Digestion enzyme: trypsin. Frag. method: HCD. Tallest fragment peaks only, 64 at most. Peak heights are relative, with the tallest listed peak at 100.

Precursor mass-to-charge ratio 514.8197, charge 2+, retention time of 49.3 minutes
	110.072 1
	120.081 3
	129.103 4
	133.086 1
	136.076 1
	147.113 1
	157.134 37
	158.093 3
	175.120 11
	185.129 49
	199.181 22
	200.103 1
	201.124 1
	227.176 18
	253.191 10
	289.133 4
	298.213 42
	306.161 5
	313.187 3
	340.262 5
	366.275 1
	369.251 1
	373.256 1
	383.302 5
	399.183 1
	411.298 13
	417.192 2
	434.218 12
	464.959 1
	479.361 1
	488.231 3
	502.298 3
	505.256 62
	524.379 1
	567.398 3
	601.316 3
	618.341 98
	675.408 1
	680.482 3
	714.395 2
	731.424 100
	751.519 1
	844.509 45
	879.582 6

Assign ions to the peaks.
175.120: y1+ +R
306.161: y2+ +M
434.218: y3+ +Q
505.256: y4+ +A
618.341: y5+ +L
731.424: y6+ +L
844.509: y7+ +I
185.129: b2+ +AL
298.213: b3+ +I
411.298: b4+ +L
524.379: b5+ +L
158.093: y1-NH3+
289.133: y2-NH3+
417.192: y3-NH3+
488.231: y4-NH3+
601.316: y5-NH3+
714.395: y6-NH3+
157.134: a2+
383.302: a4+
199.181: int(LI-CO)
200.103: int(AQ)
227.176: int(LI)
313.187: int(LAQ)
340.262: int(LIL)

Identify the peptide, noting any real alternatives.
ALILLAQMR
Assignment confidence: 99%
Other candidates: none